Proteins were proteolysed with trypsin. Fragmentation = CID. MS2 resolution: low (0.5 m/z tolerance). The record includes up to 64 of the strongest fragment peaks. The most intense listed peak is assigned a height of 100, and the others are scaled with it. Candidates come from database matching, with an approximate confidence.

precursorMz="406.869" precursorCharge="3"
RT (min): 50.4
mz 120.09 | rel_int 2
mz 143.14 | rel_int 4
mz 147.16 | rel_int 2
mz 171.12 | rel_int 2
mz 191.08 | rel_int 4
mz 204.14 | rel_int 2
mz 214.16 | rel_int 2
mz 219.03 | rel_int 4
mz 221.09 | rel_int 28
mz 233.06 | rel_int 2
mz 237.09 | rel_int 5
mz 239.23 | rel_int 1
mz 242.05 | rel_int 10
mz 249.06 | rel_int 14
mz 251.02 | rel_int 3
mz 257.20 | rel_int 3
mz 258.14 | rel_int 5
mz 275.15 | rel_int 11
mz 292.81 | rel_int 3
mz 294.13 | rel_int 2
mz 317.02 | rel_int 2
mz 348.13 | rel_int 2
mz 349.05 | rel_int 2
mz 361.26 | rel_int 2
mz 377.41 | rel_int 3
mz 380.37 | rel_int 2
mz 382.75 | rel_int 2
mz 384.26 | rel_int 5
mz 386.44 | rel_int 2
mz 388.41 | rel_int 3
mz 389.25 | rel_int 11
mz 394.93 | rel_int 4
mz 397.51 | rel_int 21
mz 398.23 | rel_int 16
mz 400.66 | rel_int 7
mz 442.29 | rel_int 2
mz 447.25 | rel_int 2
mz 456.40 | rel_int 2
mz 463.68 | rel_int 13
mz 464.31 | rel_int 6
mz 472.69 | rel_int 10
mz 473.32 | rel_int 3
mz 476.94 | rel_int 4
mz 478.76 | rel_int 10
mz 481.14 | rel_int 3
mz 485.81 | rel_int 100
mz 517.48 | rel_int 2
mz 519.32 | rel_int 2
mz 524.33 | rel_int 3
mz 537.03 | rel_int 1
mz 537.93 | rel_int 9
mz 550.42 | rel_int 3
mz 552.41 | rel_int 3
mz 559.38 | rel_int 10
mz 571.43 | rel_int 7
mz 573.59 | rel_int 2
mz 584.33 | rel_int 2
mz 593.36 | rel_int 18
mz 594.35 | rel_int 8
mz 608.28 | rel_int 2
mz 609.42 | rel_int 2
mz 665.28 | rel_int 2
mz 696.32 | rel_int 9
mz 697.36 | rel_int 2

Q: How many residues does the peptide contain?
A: The peptide has 10 residues.

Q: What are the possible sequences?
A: TFSWIHGDQK
How sure: 0.99

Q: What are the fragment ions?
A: 275.15 (y2); 292.81 (y5^2+); 442.29 (y7^2+); 485.81 (y8^2+); 559.38 (y9^2+); 249.06 (b2); 472.69 (b8^2+); 257.20 (y2-18); 258.14 (y2-17); 463.68 (b8-18^2+); 221.09 (a2)

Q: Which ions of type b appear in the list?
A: b2 and b8.

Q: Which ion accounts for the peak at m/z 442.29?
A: The peak at m/z 442.29 is y7^2+: the last 7 residues (WIHGDQK), charge 2+.